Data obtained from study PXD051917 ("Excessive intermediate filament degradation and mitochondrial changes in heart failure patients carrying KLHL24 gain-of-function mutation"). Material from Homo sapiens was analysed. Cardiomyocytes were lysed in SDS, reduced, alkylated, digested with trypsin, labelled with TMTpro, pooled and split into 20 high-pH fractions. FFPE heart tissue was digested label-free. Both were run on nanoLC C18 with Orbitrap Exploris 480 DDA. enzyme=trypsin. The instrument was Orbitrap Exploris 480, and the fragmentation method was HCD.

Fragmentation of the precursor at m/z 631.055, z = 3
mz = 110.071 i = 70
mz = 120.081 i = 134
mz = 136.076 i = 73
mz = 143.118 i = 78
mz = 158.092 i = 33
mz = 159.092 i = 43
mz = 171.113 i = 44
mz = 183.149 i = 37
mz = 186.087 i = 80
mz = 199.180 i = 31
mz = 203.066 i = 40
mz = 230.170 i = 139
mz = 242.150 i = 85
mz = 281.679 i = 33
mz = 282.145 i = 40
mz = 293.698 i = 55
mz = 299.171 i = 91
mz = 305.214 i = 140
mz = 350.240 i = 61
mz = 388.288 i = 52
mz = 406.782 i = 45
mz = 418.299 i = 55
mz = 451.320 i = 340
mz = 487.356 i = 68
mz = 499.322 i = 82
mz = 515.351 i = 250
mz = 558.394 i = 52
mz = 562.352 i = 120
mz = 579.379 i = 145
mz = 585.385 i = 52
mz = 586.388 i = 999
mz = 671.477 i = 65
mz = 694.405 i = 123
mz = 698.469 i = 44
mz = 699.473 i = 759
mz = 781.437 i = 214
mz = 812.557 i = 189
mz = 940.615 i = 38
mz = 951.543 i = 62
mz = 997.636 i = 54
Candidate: [TMTpro]-PIAILQGLSDQK[TMTpro] (99%)
Modifications: a TMTpro tag on the N-terminus and a TMTpro tag on K12; Elemental formula: C73[13C]14H149N17[15N]4O24; Calculated mass: 1890.1435 Da; Share of listed intensity explained: 80%; Bonds covered: 10 of 11; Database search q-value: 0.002; Protein match: Titin (TTN, Q8WZ42); Stretches of unproven order: P1-I2
Ions assigned: 451.320 y1 | 579.379 y2 | 694.405 y3 | 781.437 y4 | 951.543 y6 | 515.351 b2 | 586.388 b3 | 699.473 b4 | 812.557 b5 | 940.615 b6 | 997.636 b7 | 562.352 y2-NH3 | 281.679 y2-NH3²⁺ | 487.356 a2 | 558.394 a3 | 671.477 a4 | 143.118 internal GL-CO | 158.092 internal QG-CO | 171.113 internal GL | 186.087 internal QG | 203.066 internal SD | 242.150 internal LQ | 299.171 internal LQG | 305.214 intact tag